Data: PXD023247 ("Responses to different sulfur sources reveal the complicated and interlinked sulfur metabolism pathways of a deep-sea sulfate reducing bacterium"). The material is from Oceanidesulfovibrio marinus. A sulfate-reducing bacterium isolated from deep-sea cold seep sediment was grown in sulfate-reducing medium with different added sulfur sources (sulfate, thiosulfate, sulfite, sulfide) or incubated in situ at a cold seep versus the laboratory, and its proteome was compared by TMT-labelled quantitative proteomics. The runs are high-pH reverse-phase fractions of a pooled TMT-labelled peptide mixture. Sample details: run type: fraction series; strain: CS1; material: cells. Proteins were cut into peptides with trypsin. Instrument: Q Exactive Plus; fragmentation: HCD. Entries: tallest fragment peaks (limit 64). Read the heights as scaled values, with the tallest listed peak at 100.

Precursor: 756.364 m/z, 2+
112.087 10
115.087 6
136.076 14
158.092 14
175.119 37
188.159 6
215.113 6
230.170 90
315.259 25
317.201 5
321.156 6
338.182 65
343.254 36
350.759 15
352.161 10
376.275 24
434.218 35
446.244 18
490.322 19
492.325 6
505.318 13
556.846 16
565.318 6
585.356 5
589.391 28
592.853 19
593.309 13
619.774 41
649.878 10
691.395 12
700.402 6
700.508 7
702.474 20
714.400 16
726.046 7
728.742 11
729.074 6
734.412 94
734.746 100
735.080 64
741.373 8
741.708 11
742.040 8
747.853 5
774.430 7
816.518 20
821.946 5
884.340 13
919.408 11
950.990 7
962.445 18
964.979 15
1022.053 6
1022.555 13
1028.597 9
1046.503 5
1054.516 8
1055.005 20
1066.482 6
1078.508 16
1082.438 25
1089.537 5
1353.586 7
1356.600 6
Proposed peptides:
- [TMT6plex]-SEFPC[Carbamidomethyl]LDAMGR (probable, 90%)
Mods: a TMT 6/10/11-plex tag on the N-terminus and carbamidomethylation on C5; Formula: C61[13C]4H103N16[15N]O20S2; Calculated mass: 1510.7111 Da; Matched intensity: 23%; Bonds covered: 5 of 10; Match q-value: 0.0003; Stretches of unproven order: P4-D7, A8-G10
Annotated peaks: {"112.087": "immonium R-NH3", "158.092": "y1-NH3", "175.119": "y1", "215.113": "y2-NH3", "230.170": "cleaved tag", "317.201": "b1", "434.218": "y4", "446.244": "b2", "565.318": "a3", "593.309": "b3", "747.853": "parent-NH3^2+", "919.408": "y8", "1066.482": "y9", "1078.508": "b7"}
Likely also present: [TMT6plex]-IFVINPDRPTPC[Carbamidomethyl]C[Carbamidomethyl]EYR/3 at m/z 756.05, with y2 338.182, b2 490.322, b3 589.391, b4 702.474, b5 816.518, y6 884.340, b7 1028.597, y8 1082.438